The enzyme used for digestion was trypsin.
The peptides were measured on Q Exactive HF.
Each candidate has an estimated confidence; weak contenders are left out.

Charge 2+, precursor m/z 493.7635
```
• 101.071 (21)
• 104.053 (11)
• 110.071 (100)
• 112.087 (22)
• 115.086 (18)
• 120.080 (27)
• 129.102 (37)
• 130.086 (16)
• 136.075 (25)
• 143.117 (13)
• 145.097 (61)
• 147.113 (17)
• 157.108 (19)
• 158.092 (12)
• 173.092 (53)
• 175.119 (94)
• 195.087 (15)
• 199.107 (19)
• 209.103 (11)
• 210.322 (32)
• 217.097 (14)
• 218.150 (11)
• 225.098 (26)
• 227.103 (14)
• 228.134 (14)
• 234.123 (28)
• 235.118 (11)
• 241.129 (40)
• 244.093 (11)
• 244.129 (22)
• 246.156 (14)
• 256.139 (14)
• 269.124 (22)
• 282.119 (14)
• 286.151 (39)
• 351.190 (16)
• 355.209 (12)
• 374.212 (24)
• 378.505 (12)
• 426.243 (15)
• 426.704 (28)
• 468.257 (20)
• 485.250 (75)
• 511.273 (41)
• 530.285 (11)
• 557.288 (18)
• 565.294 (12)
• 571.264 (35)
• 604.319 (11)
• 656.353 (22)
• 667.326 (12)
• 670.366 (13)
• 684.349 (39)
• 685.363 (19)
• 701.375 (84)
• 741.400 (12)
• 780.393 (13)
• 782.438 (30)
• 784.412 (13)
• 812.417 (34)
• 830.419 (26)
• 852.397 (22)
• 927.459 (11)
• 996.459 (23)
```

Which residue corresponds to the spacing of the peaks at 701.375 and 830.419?
Between the peaks lies a gap of 129.044, matching glutamate (E), for which the residue mass is 129.043.

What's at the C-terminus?
R, that is, arginine.

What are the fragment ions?
175.119	y1
604.319	y5
701.375	y6
351.190	y6^2
830.419	y7
286.151	b2
571.264	b5
684.349	b6
812.417	b7
157.108	y1-H2O
158.092	y1-NH3
269.124	b2-NH3
667.326	b6-NH3
355.209	a3
656.353	a6
784.412	a7
485.250	prec-NH3^2
101.071	immonium Q
104.053	immonium M
112.087	immonium R-NH3

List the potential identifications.
REPGMLQR
Confidence: near certain
Looks chimeric with: TAAAIMAHAK (2+), giving y1 147.113, b2 173.092, y2 218.150, b3 244.129, y4 426.243, y5 557.288, y6 670.366